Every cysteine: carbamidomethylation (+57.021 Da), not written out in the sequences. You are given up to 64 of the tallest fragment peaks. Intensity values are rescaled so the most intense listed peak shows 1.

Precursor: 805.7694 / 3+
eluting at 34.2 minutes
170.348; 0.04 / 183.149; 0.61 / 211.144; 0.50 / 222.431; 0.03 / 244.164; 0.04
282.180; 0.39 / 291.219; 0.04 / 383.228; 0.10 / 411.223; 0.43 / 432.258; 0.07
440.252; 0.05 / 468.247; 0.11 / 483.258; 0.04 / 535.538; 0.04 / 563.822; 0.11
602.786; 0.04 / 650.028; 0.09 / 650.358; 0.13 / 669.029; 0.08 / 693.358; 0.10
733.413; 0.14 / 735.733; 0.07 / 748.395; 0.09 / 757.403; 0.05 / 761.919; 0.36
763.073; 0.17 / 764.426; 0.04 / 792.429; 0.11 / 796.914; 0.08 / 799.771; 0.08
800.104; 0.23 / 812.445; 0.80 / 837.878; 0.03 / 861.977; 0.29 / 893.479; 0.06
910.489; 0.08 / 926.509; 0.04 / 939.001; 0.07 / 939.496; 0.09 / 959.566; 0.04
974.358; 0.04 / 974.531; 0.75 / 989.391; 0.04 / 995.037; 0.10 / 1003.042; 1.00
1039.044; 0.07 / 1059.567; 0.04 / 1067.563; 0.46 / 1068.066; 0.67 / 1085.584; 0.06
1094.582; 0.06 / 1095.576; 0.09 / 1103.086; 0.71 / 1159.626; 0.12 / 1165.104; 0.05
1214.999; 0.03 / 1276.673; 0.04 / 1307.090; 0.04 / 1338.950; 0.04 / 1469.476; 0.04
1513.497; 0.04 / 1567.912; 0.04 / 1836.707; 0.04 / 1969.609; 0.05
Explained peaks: y(3) = 432.258, y(10)++ = 563.822, y(13)++ = 733.413, y(14)++ = 761.919, y(15)++ = 812.445, y(16)++ = 861.977, y(18)++ = 974.531, y(19)++ = 1003.042, y(20)++ = 1067.563, y(21)++ = 1103.086, y(22)++ = 1159.626, b(2) = 211.144, b(3) = 282.180, b(4) = 411.223, b(5) = 468.247, b(7) = 693.358, b(8) = 792.429, b(9) = 893.479, y(21)-NH3++ = 1094.582, a(2) = 183.149, a(4) = 383.228, a(5) = 440.252, a(8) = 764.426, p-H2O+++ = 799.771, p-NH3+++ = 800.104, int(PQVTG) = 483.258, y(20)++ 13C = 1068.066
Possible identities:
#1 PLAEGPQVTGPIEVPAARAEERK	99%
Chemical formula: C105H175N31O34; Theoretical neutral mass: 2414.2918 Da; Precursor mass error: -2.2 ppm; Bonds covered: 11 of 22; Source protein: Cysteine-rich protein 2 (CRIP2, P52943); Protein positions: 80-102; Organism: Homo sapiens

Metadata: The sample was obtained from Homo sapiens. Enzyme used for proteolysis: trypsin. Frag. method: HCD.